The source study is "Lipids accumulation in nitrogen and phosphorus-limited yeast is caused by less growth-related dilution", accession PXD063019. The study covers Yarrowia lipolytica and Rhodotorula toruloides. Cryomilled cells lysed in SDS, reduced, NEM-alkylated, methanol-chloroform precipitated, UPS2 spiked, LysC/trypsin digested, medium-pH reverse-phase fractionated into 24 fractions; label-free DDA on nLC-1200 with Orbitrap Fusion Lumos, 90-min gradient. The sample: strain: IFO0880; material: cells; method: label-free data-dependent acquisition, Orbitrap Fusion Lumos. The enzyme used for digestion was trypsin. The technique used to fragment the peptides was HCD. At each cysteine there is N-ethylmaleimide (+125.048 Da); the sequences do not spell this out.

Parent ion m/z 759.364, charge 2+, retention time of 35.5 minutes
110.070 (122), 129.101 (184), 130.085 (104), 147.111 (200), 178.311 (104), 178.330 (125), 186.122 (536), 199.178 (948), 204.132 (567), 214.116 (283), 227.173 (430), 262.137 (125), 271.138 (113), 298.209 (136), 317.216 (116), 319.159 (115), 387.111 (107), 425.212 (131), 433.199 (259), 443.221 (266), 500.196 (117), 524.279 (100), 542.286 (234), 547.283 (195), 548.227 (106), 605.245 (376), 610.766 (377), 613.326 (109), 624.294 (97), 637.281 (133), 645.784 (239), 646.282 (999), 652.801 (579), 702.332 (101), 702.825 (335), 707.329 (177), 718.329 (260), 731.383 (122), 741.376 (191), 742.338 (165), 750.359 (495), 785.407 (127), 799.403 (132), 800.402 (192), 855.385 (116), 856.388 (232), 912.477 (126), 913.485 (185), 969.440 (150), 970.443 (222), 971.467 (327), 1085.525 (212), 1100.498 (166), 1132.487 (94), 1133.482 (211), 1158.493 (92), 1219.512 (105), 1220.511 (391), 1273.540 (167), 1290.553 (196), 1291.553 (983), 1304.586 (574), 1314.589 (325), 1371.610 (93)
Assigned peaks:
  147.111 y1 +K
  262.137 y2 +D
  785.407 y7
  971.467 y9 +GE
  1100.498 y10 +E
  624.294 y11 2+ +F
  1304.586 y12 +G
  652.801 y12 2+
  702.332 y13 2+ +V
  214.116 b2 +NV
  271.138 b3 +G
  1371.610 b13
  129.101 y1-H2O
  130.085 y1-NH3
  186.122 a2
  750.359 prec-H2O 2+
  110.070 immonium H
Interpretation: NVGFEGEHATTLDK
Reliability: 99%
Modifications: none | Chemical formula: C65H100N18O24 | Explained intensity: 27% | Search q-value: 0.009 | Measured neutral mass: 1516.713 Da | Order not fixed by the main ion series: G6-E7, H8-L12